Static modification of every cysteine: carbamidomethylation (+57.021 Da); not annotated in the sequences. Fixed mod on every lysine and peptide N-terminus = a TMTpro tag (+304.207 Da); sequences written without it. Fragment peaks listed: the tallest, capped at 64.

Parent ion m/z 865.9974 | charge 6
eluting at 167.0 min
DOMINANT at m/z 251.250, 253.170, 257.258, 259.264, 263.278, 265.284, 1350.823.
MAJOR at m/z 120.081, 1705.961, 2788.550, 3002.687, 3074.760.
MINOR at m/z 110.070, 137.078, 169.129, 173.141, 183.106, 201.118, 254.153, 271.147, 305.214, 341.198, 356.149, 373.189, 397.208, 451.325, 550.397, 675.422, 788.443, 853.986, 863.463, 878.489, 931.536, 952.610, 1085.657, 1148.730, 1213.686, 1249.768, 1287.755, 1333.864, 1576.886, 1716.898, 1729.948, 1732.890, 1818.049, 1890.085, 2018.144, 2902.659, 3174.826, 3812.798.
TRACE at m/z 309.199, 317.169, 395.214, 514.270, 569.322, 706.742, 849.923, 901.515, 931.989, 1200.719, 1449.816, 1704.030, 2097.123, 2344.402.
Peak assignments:
- tag ion, 305.214
- y1, 451.325
- y17 3+, 901.515
- b3, 952.610
- b5, 1148.730
- y5, 1200.719
- b6, 1249.768
- y6, 1287.755
- b7, 1350.823
- b10, 1705.961
- b12, 1890.085
- b13, 2018.144
- y19, 2902.659
- y21, 3074.760
Likeliest peptide: QSKPVTTPEEIAQVATISANGDKDIGNIISDAMKK - fairly high
Molecular formula: C196[13C]35H390N48[15N]10O71S
Monoisotopic mass: 5189.9288 Da
Precursor error: +2.3 ppm
Matched intensity: 21%
Backbone bonds with an ion: 13 of 34
Order not shown by the fragments: Q1-K3, P4-V5, P8-E10, I11-A12, A15-T16, I17-S18, A19-I29, D31-K34

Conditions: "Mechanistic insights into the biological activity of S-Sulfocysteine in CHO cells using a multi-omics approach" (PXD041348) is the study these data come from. This one is from Cricetulus griseus. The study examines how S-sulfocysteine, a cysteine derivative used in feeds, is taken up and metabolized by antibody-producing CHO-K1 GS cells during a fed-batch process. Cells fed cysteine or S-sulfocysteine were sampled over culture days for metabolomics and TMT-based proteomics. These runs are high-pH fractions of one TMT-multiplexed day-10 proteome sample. The sample: run type: fraction series; strain: CHO-K1 GS; material: cells; extract: tryptic peptides, high pH reversed-phase fraction; fraction: fraction 4. The enzyme used for digestion was trypsin. Tandem mass spectra were obtained on timsTOF Pro.